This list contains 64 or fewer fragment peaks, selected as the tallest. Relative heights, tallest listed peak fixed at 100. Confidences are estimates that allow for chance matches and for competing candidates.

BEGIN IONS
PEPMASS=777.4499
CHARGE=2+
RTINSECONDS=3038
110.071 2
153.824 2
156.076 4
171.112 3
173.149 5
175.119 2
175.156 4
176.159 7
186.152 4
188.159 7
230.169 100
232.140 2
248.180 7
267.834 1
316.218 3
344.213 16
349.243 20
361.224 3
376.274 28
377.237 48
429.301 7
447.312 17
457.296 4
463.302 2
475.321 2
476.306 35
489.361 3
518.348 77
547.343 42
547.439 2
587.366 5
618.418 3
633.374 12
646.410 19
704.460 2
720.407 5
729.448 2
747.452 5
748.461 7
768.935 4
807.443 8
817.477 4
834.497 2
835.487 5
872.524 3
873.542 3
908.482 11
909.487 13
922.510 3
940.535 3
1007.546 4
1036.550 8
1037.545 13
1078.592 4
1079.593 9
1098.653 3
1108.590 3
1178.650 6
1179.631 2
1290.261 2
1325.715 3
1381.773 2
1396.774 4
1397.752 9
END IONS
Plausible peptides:
* [+229.1629]-FVAVTSSN[+0.9840]AAK[+229.1629]: 0.99
Mods: a TMT 6/10/11-plex tag on the N-terminus, deamidation on N8 and a TMT 6/10/11-plex tag on K11; Chemical formula: C64[13C]8H118N14[15N]2O21; Theoretical neutral mass: 1552.8867 Da; Explained intensity: 74%; Bond coverage: 10 of 10; Precursor neutral mass: 1552.885 Da; Residues whose order the peaks leave open: none
Marked peaks: 230.169 is tag ion; 518.348 is y3; 377.237 is b1; 547.343 is b3; 476.306 is b2; 376.274 is y1; 349.243 is a1; 646.410 is b4; 447.312 is y2; 909.487 is y7 13C; 633.374 is y4; 908.482 is y7; 1036.550 is b8; 807.443 is y6; 429.301 is y2-H2O; 747.452 is b5; 720.407 is y5; 1007.546 is y8; 768.935 is precursor-NH3^2+; 1078.592 is y9; 171.112 is int(VA); 618.418 is a4; 834.497 is b6; 729.448 is b5-H2O

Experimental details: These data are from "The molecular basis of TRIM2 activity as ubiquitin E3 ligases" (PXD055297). Organisms in this study: Homo sapiens and Mus musculus. Conditions of this sample: method: TMT isobaric labelling, high pH reversed-phase fractionation, nanoLC-MS/MS DDA; fraction: fraction 3. Proteins were proteolysed with trypsin. Frag. method: HCD.